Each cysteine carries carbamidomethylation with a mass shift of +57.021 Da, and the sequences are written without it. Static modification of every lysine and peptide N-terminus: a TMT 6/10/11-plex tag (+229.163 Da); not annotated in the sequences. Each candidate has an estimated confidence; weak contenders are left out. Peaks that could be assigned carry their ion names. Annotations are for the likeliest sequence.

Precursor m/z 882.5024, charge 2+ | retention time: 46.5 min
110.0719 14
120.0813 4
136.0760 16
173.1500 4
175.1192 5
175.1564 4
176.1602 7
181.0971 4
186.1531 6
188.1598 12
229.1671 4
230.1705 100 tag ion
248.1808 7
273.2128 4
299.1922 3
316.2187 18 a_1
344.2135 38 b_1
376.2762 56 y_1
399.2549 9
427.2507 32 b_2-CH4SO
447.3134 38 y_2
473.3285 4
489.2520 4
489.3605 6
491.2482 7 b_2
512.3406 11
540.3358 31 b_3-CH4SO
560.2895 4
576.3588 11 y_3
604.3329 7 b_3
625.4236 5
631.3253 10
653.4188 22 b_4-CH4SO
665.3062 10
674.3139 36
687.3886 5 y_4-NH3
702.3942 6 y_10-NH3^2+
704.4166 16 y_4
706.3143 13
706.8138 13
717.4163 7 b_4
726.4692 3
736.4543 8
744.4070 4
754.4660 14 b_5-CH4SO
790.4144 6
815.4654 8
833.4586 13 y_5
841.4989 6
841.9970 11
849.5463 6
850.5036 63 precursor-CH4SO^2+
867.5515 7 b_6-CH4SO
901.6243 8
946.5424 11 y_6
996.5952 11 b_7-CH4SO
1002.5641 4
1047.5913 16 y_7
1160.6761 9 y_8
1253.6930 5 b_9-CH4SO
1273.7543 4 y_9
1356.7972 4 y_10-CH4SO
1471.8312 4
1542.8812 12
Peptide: NM[Oxidation]LLTLEQEAK, 99%
PTMs: oxidation on M2 | Chemical formula: C71[13C]8H136N16[15N]2O24S | Calculated mass: 1762.9905 Da | Cleavages seen: 10 of 10 | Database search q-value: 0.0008 | Protein: Large ribosomal subunit protein uL29m (Mrpl47, Q8K2Y7) | Residues: 112-122 | Protein's organism: Mus musculus | Order taken from the database: none

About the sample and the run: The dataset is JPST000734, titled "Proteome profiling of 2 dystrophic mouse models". The material is from Mus musculus. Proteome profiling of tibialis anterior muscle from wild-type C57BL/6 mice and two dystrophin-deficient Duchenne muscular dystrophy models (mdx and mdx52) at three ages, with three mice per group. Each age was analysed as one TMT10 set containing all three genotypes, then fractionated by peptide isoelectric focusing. The sample: strain: C57BL/6 background; material: tibialis anterior muscle; health: mixed: healthy and Duchenne muscular dystrophy models; time: 16 weeks of age; multiplexed genotypes: wild type, mdx, mdx52 (3 mice each); fraction: IEF fraction 59. Protease used: trypsin. Setup: Q Exactive, HCD.